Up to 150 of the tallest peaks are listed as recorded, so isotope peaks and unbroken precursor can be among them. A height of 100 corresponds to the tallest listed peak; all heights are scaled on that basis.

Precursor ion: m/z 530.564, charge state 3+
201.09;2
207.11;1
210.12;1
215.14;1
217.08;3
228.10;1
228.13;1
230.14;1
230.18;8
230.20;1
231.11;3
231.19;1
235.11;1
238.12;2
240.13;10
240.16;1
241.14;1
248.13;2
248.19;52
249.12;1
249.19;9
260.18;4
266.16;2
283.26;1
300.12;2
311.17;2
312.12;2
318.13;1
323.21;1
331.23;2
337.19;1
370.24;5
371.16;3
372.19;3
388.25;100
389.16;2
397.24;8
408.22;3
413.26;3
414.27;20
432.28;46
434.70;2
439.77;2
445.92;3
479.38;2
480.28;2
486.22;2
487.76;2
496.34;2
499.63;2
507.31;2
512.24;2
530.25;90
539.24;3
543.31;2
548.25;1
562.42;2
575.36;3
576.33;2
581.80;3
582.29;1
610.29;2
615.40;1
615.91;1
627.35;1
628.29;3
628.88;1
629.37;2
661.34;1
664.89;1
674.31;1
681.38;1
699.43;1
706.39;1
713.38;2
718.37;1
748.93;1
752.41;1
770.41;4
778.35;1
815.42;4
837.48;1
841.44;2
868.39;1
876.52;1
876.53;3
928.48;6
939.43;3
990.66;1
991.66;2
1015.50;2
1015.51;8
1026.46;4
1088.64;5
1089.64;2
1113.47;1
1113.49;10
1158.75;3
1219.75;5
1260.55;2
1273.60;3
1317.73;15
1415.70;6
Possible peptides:
- EAEFSSAGHS[Phospho]LQDK[Label:2H(4)]: 90%
Chemical formula: C63H93[2H]4N18O28P
Intensity explained: 10%
Bond coverage: 9 of 13
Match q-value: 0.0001
Protein: Centrosomal protein of 85 kDa (CEP85, Q6P2H3)
Protein positions: 541-554
Taxon: Homo sapiens
Precursor neutral mass: 1588.670 Da
Order not shown by the fragments: E1-A2, G8-H9, L11-Q12, D13-K14
Fragment assignments: 201.09 b2; 266.16 y2; 312.12 b3-H2O; 434.70 y7++; 507.31 y4; 576.33 y5-H3PO4; 581.80 y11-H3PO4++; 674.31 y5; 713.38 y6-H3PO4; 770.41 y7-H3PO4; 841.44 y8-H3PO4; 868.39 y7; 928.48 y9-H3PO4; 939.43 y8; 1015.51 y10-H3PO4; 1026.46 y9; 1113.49 y10; 1260.55 y11

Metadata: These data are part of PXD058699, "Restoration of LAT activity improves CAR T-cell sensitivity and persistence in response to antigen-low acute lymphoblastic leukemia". The origin of the sample is Homo sapiens. Peptides were generated by digestion with trypsin. Measured on Q Exactive HF-X. Charge deconvolution was applied to those fragments whose charge was readable.